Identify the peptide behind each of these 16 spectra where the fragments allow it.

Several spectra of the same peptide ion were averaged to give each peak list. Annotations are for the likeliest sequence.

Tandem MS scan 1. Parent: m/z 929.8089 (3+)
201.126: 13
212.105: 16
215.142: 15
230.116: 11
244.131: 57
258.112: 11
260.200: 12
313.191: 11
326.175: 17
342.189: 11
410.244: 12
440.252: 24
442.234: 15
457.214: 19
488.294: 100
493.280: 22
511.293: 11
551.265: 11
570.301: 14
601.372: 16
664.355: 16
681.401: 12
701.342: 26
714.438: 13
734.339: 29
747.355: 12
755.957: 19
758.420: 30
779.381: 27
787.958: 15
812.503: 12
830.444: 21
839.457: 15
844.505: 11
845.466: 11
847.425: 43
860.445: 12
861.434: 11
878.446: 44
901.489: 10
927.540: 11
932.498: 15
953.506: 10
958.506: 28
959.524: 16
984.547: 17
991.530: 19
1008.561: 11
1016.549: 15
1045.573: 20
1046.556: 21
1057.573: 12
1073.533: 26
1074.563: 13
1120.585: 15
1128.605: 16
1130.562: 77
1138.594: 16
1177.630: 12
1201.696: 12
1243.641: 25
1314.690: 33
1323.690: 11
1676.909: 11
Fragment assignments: y2 = 260.200 | b3 = 313.191 | internal DLP = 326.175 | internal LPM = 342.189 | b4 = 442.234 | internal DLPM = 457.214 | y4 = 488.294 | y5 = 601.372 | b6 = 734.339 | b7 = 847.425 | a9 = 1045.573 | b9 = 1073.533
Putative peptide: LAQEYEIP(ox)LAQTVAIGDGAN(deam)DLPMIK
How sure: toss-up, 55%
Alternative assignments: LAQEYEIPLAQTVAIGDGAN(deam)DLPM(ox)IK (long shot, 35%)
The doubt is over which residue is modified.
Protein: Phosphoserine phosphatase (serB, P0AGB0); Position in protein: 256-281

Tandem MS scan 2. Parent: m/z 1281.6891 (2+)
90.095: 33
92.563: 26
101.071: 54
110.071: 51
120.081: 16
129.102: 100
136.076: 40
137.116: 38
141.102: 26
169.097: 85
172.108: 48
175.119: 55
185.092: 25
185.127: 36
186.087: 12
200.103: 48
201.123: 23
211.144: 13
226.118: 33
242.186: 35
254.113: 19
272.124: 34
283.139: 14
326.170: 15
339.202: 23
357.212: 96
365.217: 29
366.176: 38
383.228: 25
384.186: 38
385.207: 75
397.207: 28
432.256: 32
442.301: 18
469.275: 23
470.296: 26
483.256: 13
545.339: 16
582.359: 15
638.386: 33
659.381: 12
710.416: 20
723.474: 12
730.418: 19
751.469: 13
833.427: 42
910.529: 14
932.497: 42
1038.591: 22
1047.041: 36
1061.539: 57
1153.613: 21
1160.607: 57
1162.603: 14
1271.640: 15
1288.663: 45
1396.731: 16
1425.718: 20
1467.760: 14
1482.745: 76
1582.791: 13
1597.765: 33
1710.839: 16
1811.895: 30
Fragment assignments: imm. Q = 101.071 | imm. H = 110.071 | internal PA-CO = 141.102 | internal PA = 169.097 | y1 = 175.119 | internal AI = 185.127 | internal AN = 186.087 | internal TV = 201.123 | internal LP = 211.144 | b2 = 242.186 | internal DLP = 326.170 | b3-H2O = 339.202 | b3 = 357.212 | internal PAIT = 383.228 | internal DLPA = 397.207 | y4 = 432.256 | a4 = 442.301 | b4 = 470.296 | y5 = 545.339 | b6 = 638.386 | y6 = 659.381 | a7 = 723.474 | y7 = 730.418 | b7 = 751.469 | y8 = 833.427 | y9 = 932.497 | y20++ = 1047.041 | y10 = 1061.539 | y11 = 1160.607 | y12-NH3 = 1271.640 | y12 = 1288.663 | y13 = 1425.718 | y14 = 1482.745 | y15 = 1597.765 | y17 = 1811.895
Putative peptide: LKDLPAITLDGHQVEVCANIGTVR
How sure: near certain, 99%
Alternative assignments: none
Calculated monoisotopic mass: 2561.3636 Da; Protein: Phosphoenolpyruvate-protein phosphotransferase (ptsI, P08839); Position in protein: 256-279

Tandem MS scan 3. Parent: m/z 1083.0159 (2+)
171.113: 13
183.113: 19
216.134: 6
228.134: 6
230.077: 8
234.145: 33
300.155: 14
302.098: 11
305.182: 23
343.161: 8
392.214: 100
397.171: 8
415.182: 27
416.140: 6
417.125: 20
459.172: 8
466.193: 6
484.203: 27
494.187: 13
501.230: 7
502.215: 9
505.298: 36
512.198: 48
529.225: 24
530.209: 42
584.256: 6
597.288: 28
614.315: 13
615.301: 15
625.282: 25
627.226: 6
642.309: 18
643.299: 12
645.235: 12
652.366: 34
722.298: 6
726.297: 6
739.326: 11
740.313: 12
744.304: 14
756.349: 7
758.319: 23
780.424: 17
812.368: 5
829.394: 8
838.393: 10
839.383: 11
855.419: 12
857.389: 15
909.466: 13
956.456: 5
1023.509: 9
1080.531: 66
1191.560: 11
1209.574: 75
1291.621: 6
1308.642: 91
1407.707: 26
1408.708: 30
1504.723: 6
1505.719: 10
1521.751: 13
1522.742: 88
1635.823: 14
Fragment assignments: b2 = 171.113 | y2-H2O = 216.134 | y2 = 234.145 | b3 = 300.155 | internal GED = 302.098 | y3 = 305.182 | y4 = 392.214 | b4-H2O = 397.171 | b4 = 415.182 | internal GEDN(deam) = 417.125 | internal DN(deam)IN(deam) = 459.172 | a5 = 502.215 | y5 = 505.298 | b5-H2O = 512.198 | b5 = 530.209 | a6 = 615.301 | b6-H2O = 625.282 | b6 = 643.299 | y6 = 652.366 | b7-H2O = 740.313 | b7 = 758.319 | y7 = 780.424 | a8 = 829.394 | b8-H2O = 839.383 | b8 = 857.389 | y8 = 909.466 | b9 = 956.456 | y9 = 1023.509 | y10 = 1080.531 | y11-H2O = 1191.560 | y11 = 1209.574 | y12-NH3 = 1291.621 | y12 = 1308.642 | y13 = 1407.707 | y13 M+1 = 1408.708 | y14-H2O = 1504.723 | y14-NH3 = 1505.719 | y14 = 1522.742 | y15 = 1635.823
Putative peptide: LGEDN(deam)IN(deam)VVEGNEQFISASK
How sure: near certain, 99%
Alternative assignments: none
Calculated monoisotopic mass: 2164.0172 Da

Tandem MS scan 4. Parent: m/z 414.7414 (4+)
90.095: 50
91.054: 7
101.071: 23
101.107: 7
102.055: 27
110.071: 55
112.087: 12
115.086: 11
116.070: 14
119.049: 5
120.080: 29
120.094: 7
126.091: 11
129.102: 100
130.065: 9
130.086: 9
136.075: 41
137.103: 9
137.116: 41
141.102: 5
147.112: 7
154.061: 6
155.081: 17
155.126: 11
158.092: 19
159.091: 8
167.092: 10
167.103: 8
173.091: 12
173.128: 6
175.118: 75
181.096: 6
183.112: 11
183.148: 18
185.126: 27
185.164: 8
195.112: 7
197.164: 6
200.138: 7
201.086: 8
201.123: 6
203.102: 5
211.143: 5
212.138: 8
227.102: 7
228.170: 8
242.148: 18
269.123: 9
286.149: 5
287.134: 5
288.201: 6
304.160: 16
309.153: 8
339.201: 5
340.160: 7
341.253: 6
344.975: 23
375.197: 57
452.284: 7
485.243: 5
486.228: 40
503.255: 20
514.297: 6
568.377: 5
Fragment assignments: imm. Q = 101.071 | a1 = 101.107 | imm. E = 102.055 | imm. R-NH3 = 112.087 | y1-NH3 = 158.092 | y1 = 175.118 | b2-NH3 = 211.143 | b2 = 228.170 | y2-H2O = 286.149 | y2-NH3 = 287.134 | y2 = 304.160 | b3 = 341.253 | y3 = 375.197 | b4-NH3 = 452.284 | y4-H2O = 485.243 | y4-NH3 = 486.228 | y4 = 503.255 | b5 = 568.377
Putative peptide: KVLQVKTENLQAER
How sure: near certain, 99%
Alternative assignments: none
Calculated monoisotopic mass: 1654.9366 Da; Protein: Serine--tRNA ligase (serS, P0A8L1); Position in protein: 38-51

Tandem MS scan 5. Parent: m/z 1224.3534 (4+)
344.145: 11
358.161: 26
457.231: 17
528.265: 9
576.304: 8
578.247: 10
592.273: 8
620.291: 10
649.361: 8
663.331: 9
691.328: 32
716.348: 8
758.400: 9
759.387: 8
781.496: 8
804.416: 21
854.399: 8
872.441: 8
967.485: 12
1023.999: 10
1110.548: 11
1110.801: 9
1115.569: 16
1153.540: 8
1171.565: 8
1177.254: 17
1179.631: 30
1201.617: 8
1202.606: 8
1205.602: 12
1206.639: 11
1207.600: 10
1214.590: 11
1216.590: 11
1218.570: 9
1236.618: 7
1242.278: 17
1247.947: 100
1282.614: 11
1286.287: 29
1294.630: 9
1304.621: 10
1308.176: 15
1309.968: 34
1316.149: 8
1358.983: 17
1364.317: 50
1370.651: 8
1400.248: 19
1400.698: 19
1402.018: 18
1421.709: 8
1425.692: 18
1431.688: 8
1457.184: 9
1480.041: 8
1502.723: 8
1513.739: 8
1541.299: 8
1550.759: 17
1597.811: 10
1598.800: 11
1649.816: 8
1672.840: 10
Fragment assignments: internal DEV = 344.145 | b3 = 358.161 | b4 = 457.231 | y4-NH3 = 528.265 | b5 = 620.291 | a6 = 663.331 | b6 = 691.328 | y12++ = 716.348 | y6 = 758.400 | b7 = 804.416 | y15++ = 872.441 | b8 = 967.485 | b10 = 1153.540 | y31+++ = 1177.254 | y10 = 1179.631 | b22-H2O++ = 1218.570 | y33+++ = 1247.947 | y34+++ = 1286.287 | y11 = 1294.630 | y35+++ = 1309.968 | y36+++ = 1364.317 | y37+++ = 1402.018 | y38+++ = 1425.692 | y12 = 1431.688 | y39+++ = 1480.041 | y13 = 1502.723 | y27++ = 1541.299 | y28++ = 1598.800
Putative peptide: LDEVYALYADPDADFDKLAAEQGRLEEIIQAHDGHNLNVQLER
How sure: very likely, 90%
Alternative assignments: none
Calculated monoisotopic mass: 4893.3846 Da; Protein: Energy-dependent translational throttle protein EttA (ettA, P0A9W3); Position in protein: 104-146

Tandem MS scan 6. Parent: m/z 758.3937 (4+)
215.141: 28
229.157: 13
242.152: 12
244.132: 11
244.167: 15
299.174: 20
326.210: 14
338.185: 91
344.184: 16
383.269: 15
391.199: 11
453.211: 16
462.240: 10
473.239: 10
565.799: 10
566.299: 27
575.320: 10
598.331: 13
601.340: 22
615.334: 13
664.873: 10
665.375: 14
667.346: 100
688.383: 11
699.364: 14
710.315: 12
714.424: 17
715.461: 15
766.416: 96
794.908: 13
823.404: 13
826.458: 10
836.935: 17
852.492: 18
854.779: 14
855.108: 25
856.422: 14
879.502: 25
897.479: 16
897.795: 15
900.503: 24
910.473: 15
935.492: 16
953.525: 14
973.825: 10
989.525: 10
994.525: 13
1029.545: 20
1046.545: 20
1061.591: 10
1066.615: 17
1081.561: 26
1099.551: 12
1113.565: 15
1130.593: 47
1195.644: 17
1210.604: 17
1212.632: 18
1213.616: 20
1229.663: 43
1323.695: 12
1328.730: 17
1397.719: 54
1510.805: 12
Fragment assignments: y2 = 244.167 | internal SVFG = 391.199 | y4 = 473.239 | y9++ = 565.799 | b5-H2O = 566.299 | y5 = 601.340 | y10++ = 615.334 | y11++ = 664.873 | y11++ M+1 = 665.375 | b13-H2O++ = 699.364 | y6 = 714.424 | y15++ = 836.935 | y7 = 900.503 | y16++ = 910.473 | y18-H2O++ = 994.525 | y8 = 1029.545 | y9-NH3 = 1113.565 | y9 = 1130.593 | y21++ = 1195.644 | y10-NH3 = 1212.632 | y10-NH3 M+1 = 1213.616 | y10 = 1229.663 | y11 = 1328.730 | b13-H2O = 1397.719
Putative peptide: LDLQNGRIDSVFGDTAVVTEWLKDNPK
How sure: very likely, 90%
Alternative assignments: none
Calculated monoisotopic mass: 3029.5458 Da

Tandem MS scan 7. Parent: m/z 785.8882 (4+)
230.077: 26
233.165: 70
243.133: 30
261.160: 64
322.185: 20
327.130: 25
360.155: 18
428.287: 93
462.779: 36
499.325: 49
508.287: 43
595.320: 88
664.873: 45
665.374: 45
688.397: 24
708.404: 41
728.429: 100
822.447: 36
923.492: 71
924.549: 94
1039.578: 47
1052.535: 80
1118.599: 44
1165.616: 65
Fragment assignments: a2 = 233.165 | b2 = 261.160 | y4 = 428.287 | y9++ = 462.779 | y5 = 499.325 | y7 = 728.429 | y9 = 924.549 | y10 = 1039.578
Putative peptide: LFIN(deam)GEYTAAAENETFETVDPVTQAPLAK
How sure: toss-up, 50%
Alternative assignments: LFINGEYTAAAEN(deam)ETFETVDPVTQAPLAK (long shot, 10%)
The doubt is over which residue is modified.

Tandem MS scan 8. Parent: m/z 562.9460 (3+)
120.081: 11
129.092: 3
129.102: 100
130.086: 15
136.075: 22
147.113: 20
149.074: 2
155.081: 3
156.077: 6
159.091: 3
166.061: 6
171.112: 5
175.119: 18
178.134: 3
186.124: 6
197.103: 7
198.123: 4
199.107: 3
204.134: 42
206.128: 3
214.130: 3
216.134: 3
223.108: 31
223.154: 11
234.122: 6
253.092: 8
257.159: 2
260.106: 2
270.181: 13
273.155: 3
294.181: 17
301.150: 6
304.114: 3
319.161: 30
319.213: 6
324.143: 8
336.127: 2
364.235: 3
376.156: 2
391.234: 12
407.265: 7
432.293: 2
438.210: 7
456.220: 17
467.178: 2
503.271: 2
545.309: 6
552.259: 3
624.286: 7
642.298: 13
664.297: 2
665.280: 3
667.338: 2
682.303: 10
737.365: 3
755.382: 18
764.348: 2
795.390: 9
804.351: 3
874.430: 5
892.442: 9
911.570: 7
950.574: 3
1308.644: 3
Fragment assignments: y1-H2O = 129.102 | y1-NH3 = 130.086 | imm. Y = 136.075 | y1 = 147.113 | imm. W = 159.091 | y2-H2O = 186.124 | b2-H2O = 198.123 | b2-NH3 = 199.107 | y2 = 204.134 | b2 = 216.134 | y3-H2O = 301.150 | internal STD = 304.114 | y3 = 319.161 | internal IHL = 364.235 | y7-NH3++ = 438.210 | y4 = 456.220 | internal YSTD = 467.178 | y8++ = 503.271 | internal LWHN(deam) = 552.259 | y5 = 642.298 | b6-H2O = 664.297 | b6-NH3 = 665.280 | b6 = 682.303 | y6 = 755.382 | b7 = 795.390 | y7 = 892.442 | y11 = 1308.644
Putative peptide: KSYSTDIHLWHN(deam)GK
How sure: near certain, 99%
Alternative assignments: none
Calculated monoisotopic mass: 1685.8162 Da; Protein: N-acetylneuraminate epimerase (nanM, P39371); Position in protein: 302-315

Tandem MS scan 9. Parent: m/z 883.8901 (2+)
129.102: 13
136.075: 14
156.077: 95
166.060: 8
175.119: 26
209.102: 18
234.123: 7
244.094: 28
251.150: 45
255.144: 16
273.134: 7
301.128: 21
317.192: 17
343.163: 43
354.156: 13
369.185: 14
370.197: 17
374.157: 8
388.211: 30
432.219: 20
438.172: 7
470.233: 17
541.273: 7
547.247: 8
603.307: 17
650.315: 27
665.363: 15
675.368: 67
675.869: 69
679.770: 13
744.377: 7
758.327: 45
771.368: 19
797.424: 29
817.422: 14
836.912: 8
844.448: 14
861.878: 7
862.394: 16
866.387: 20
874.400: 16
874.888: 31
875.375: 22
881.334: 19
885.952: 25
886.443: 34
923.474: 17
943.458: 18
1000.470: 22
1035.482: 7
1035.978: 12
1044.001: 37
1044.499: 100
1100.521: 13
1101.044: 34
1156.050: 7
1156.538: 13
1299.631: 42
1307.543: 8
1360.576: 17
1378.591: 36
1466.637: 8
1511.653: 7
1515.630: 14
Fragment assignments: y1 = 156.077 | b2 = 251.150 | y2 = 255.144 | y3 = 369.185 | b3-H2O = 370.197 | b3 = 388.211 | y4 = 470.233 | y5 = 541.273 | y8 = 862.394 | parent-H2O++ = 874.888 | parent-NH3++ = 875.375
Putative peptide: LHHAN(deam)DTDSFSATNVH
How sure: near certain, 99%
Alternative assignments: none
Calculated monoisotopic mass: 1765.7656 Da; Protein: Mlc titration factor A (mtfA, P76346); Position in protein: 250-265

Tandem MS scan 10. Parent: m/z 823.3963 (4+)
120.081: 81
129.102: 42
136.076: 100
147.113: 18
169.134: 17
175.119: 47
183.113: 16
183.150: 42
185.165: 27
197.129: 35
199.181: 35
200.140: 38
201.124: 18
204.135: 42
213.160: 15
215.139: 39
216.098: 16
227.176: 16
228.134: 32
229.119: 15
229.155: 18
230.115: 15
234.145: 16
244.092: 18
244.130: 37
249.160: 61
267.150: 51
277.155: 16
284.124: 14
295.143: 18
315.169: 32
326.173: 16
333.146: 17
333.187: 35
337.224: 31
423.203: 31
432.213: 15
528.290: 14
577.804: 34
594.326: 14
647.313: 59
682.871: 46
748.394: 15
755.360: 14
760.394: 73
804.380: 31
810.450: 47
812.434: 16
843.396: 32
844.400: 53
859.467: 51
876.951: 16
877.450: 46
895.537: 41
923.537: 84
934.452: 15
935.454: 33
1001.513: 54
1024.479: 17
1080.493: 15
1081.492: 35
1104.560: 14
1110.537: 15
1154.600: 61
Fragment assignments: y1-H2O = 129.102 | imm. Y = 136.076 | y1 = 147.113 | a2 = 199.181 | y2 = 204.135 | internal TGG = 216.098 | b2 = 227.176 | y3-H2O = 315.169 | y3 = 333.187 | b10++ = 577.804 | b12++ = 682.871 | b13++ = 748.394 | y7 = 804.380 | b14++ = 812.434 | b15++ = 876.951 | y9 = 1024.479 | y10 = 1081.492 | b10 = 1154.600
Putative peptide: LLAYVDRDHAPLMQEIN(deam)QTGGYNDEIEGK
How sure: very likely, 90%
Alternative assignments: none
Calculated monoisotopic mass: 3289.5561 Da; Protein: ATP synthase subunit alpha (atpA, P0ABB0); Position in protein: 471-499

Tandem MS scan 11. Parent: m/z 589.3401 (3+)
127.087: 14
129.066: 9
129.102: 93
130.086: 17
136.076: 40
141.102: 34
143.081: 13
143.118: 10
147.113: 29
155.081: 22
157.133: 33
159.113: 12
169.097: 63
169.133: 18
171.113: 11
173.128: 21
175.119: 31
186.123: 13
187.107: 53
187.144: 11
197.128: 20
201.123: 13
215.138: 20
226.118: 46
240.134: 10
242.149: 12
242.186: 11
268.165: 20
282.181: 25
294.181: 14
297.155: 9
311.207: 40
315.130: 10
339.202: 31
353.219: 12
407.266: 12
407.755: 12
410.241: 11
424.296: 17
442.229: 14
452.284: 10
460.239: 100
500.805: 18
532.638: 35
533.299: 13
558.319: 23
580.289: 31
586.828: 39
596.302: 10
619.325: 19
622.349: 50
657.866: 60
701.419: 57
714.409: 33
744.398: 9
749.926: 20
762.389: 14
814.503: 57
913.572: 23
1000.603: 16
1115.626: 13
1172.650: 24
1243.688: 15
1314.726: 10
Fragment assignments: internal GP-CO = 127.087 | internal AG = 129.066 | y1-H2O = 129.102 | y1-NH3 = 130.086 | internal PA-CO = 141.102 | internal AA = 143.081 | a2 = 143.118 | y1 = 147.113 | internal GP = 155.081 | internal SV-CO = 159.113 | internal PA = 169.097 | b2 = 171.113 | internal SV = 187.107 | internal GPA = 226.118 | internal LK = 242.186 | b3 = 268.165 | internal PAL = 282.181 | a4 = 311.207 | internal AAGN(deam) = 315.130 | b4 = 339.202 | internal PALA = 353.219 | y7++ = 407.755 | a5 = 424.296 | y4-H2O = 442.229 | b5 = 452.284 | y4 = 460.239 | y9++ = 500.805 | y16+++ = 532.638 | y10++ = 558.319 | y11++ = 586.828 | y12++ = 622.349 | y13++ = 657.866 | y6 = 701.419 | y14++ = 714.409 | y15++ = 749.926 | y7 = 814.503 | y8 = 913.572 | y9 = 1000.603 | y10 = 1115.626 | y11 = 1172.650 | y12 = 1243.688 | y13 = 1314.726
Putative peptide: LGPALAAGN(deam)SVILKPSEK
How sure: near certain, 99%
Alternative assignments: none
Calculated monoisotopic mass: 1764.9986 Da; Protein: NADP/NAD-dependent aldehyde dehydrogenase PuuC (puuC, P23883); Position in protein: 178-195

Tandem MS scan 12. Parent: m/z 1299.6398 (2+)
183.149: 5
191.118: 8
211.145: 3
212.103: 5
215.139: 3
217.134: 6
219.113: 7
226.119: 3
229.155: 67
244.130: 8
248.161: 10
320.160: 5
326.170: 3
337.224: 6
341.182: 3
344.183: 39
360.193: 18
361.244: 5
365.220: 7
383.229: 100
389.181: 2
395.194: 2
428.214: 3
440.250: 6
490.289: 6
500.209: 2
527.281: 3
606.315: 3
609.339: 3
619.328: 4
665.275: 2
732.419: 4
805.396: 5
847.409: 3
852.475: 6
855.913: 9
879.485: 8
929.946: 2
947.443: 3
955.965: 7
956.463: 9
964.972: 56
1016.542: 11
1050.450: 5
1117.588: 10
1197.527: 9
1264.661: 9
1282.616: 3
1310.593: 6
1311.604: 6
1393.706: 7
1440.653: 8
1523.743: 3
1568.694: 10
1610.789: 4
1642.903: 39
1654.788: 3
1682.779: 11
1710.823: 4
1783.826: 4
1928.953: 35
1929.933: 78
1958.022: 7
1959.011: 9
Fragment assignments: y2 = 248.161 | internal AFT = 320.160 | internal ELT-H2O = 326.170 | internal ELT = 344.183 | y3 = 361.244 | b5 = 428.214 | y4 = 490.289 | y5 = 619.328 | y6 = 732.419 | y13++ = 805.396 | y14-NH3++ = 847.409 | y14++ = 855.913 | y7 = 879.485 | y16-H2O++ = 955.965 | y16-NH3++ = 956.463 | y16++ = 964.972 | y8 = 1016.542 | y9 = 1117.588 | y10 = 1264.661 | y11 = 1393.706 | y14 = 1710.823 | y16 = 1928.953 | y16 M+1 = 1929.933
Putative peptide: LAGEGNKAFTSEEFTHFLEELTK
How sure: near certain, 99%
Alternative assignments: none
Calculated monoisotopic mass: 2597.2649 Da; Protein: Enolase (eno, P0A6P9); Position in protein: 260-282

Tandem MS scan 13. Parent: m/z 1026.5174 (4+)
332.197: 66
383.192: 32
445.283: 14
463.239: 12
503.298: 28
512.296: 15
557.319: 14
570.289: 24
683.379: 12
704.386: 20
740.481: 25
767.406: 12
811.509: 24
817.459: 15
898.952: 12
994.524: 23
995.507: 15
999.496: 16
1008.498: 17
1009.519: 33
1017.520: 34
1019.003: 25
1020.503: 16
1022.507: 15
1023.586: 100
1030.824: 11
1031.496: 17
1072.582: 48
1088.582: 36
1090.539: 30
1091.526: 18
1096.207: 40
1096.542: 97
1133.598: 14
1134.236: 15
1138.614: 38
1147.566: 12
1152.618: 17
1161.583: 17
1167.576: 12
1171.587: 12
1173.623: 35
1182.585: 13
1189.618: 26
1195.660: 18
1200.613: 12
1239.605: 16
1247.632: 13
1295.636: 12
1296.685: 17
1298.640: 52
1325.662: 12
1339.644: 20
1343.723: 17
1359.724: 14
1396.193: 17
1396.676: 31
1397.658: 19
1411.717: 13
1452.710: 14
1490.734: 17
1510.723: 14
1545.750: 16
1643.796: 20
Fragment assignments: b3 = 332.197 | internal PVAD = 383.192 | b4 = 445.283 | internal FAIM = 463.239 | y4 = 503.298 | b6 = 704.386 | b7 = 817.459 | y17++ = 898.952 | y9-NH3 = 1022.507 | y29+++ = 1030.824 | y20++ = 1090.539 | y31+++ = 1096.207 | b20++ = 1096.542 | y10 = 1152.618 | b22-H2O++ = 1173.623 | b22++ = 1182.585 | y23++ = 1239.605 | b25++ = 1325.662 | y26++ = 1396.193 | y26++ M+1 = 1396.676 | y27++ = 1452.710 | y29++ = 1545.750 | y31++ = 1643.796
Putative peptide: LFAIMQLPVADINAQNAIMHDGKASEGDIQGHVDGWIK
How sure: very likely, 90%
Alternative assignments: none
Calculated monoisotopic mass: 4102.0405 Da; Protein: Glycine betaine/proline betaine-binding periplasmic protein (proX, P0AFM2); Position in protein: 275-312

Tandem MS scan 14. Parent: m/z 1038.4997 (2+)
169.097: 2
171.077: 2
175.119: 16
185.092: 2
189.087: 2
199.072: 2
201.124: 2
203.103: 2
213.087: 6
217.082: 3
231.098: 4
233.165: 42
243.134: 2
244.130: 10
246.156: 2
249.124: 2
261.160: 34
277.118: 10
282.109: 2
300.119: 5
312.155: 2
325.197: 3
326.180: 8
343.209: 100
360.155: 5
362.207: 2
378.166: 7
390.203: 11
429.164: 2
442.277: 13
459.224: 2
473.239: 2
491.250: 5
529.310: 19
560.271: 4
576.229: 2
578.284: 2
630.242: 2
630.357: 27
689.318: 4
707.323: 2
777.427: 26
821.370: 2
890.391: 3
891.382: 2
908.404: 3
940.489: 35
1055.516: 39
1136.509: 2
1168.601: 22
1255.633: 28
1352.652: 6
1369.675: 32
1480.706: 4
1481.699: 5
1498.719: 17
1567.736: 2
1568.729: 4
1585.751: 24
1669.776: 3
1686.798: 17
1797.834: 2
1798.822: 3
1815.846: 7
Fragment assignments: internal PA = 169.097 | internal TS-H2O = 171.077 | y1 = 175.119 | internal TS = 189.087 | internal SE-H2O = 199.072 | internal SL = 201.124 | internal ET-CO = 203.103 | internal ET-H2O = 213.087 | internal SE = 217.082 | internal ET = 231.098 | a2 = 233.165 | y2 = 246.156 | internal FT = 249.124 | b2 = 261.160 | internal FE = 277.118 | y3-H2O = 325.197 | y3-NH3 = 326.180 | y3 = 343.209 | internal FET-H2O = 360.155 | a3 = 362.207 | internal FET = 378.166 | b3 = 390.203 | y4 = 442.277 | b4-H2O = 473.239 | b4 = 491.250 | y5 = 529.310 | b5-H2O = 560.271 | b5 = 578.284 | y6 = 630.357 | b6-H2O = 689.318 | b6 = 707.323 | y7 = 777.427 | b7 = 821.370 | b8-H2O = 890.391 | b8-NH3 = 891.382 | b8 = 908.404 | y8 = 940.489 | y9 = 1055.516 | b10 = 1136.509 | y10 = 1168.601 | y11 = 1255.633 | y12-NH3 = 1352.652 | y12 = 1369.675 | y13-H2O = 1480.706 | y13-NH3 = 1481.699 | y13 = 1498.719 | y14-H2O = 1567.736 | y14-NH3 = 1568.729 | y14 = 1585.751 | y15-NH3 = 1669.776 | y15 = 1686.798 | y16-H2O = 1797.834 | y16-NH3 = 1798.822 | y16 = 1815.846
Putative peptide: LFETSENSLDYFTSVPAR
How sure: near certain, 99%
Alternative assignments: none
Calculated monoisotopic mass: 2074.9848 Da

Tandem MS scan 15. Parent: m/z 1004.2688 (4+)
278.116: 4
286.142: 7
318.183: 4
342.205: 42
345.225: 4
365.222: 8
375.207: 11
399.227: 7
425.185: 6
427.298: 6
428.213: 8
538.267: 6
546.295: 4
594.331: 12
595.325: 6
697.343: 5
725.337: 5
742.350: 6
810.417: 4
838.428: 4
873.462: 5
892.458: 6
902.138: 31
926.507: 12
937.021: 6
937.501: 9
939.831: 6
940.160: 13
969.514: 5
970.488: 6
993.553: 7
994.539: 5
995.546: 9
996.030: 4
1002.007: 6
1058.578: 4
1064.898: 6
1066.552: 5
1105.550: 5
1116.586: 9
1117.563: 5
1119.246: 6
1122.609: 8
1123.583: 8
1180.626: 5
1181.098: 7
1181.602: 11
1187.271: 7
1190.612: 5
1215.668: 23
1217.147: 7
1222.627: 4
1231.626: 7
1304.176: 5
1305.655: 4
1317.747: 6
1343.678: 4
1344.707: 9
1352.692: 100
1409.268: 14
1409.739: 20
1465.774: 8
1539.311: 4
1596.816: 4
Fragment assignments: internal DIG = 286.142 | internal IGF = 318.183 | b3 = 342.205 | y3 = 345.225 | internal LDIG = 399.227 | internal EQAV = 428.213 | y24+++ = 902.138 | b8 = 937.501 | y25+++ = 939.831 | y25+++ M+1 = 940.160 | y8-H2O = 969.514 | y18++ = 1002.007 | y28+++ = 1064.898 | b9-H2O = 1066.552 | y20++ = 1116.586 | y29+++ = 1119.246 | b10-NH3 = 1180.626 | y21++ = 1181.098 | y21++ M+1 = 1181.602 | y31+++ = 1187.271 | y23++ = 1304.176 | y24-H2O++ = 1343.678 | y24++ = 1352.692 | y25++ = 1409.268 | y26++ = 1465.774 | y27++ = 1539.311 | y28++ = 1596.816
Putative peptide: LLDIGFYN(deam)FLIPFVETKEEAEQAVASTRYPPEGIR
How sure: very likely, 90%
Alternative assignments: none
Calculated monoisotopic mass: 4013.0462 Da

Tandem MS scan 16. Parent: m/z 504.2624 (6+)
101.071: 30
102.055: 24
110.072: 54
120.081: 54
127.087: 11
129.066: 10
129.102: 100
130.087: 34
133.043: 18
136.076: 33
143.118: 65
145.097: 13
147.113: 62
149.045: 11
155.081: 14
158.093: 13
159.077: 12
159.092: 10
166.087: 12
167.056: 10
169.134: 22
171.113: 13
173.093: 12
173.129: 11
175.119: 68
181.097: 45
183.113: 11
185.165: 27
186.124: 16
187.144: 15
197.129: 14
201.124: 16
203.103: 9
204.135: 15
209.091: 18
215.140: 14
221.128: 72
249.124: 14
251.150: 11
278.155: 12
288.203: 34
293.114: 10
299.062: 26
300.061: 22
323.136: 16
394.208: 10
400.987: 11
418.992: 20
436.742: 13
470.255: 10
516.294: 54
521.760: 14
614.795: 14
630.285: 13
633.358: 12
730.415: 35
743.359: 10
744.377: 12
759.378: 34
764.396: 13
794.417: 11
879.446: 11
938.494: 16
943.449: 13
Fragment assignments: imm. Q = 101.071 | imm. E = 102.055 | imm. H = 110.072 | y1-H2O = 129.102 | y1-NH3 = 130.087 | imm. C(cam) = 133.043 | y1 = 147.113 | imm. W = 159.092 | b8++ = 436.742 | y3 = 470.255 | y4 = 630.285 | y5 = 743.359 | b7 = 744.377
Putative peptide: KRMEAAGKPTDKPNLVC(cam)GPVQIC(cam)WHK
How sure: toss-up, 60%
Alternative assignments: none

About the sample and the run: The sample was obtained from Escherichia coli. Fragmentation: HCD.